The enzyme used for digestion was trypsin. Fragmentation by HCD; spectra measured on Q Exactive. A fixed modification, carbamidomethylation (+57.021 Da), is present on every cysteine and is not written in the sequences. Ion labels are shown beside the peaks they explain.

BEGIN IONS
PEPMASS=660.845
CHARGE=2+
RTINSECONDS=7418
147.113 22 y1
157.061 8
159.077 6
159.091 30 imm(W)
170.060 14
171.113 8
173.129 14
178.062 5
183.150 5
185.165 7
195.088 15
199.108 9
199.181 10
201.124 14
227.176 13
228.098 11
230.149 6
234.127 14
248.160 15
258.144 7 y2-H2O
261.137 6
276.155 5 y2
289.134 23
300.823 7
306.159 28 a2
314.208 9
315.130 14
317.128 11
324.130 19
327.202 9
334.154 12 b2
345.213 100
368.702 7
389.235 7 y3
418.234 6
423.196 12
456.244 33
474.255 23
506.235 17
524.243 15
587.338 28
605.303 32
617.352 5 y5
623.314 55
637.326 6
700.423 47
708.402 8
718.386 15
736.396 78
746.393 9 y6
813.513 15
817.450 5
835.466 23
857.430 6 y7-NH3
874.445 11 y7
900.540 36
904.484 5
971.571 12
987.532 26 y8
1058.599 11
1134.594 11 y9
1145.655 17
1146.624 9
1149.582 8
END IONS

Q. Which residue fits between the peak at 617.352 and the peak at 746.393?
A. Peak-to-peak difference 129.041; matches glutamate (E), residue mass 129.043.

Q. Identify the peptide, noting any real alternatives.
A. WFLQEDILEK
Reliability: firm
Alternatives: none
Probable co-eluting peptide: GHEVTVLVSSASILIEPTK/3 at m/z 660.71, with b2 195.088, y2 248.160, b3 324.130, y3 345.213, b4 423.196, y4 474.255, b5 524.243, y5 587.338, b6 623.314, y6 700.423, b7 736.396, b8 835.466, y8 900.540, y9 971.571, y10 1058.599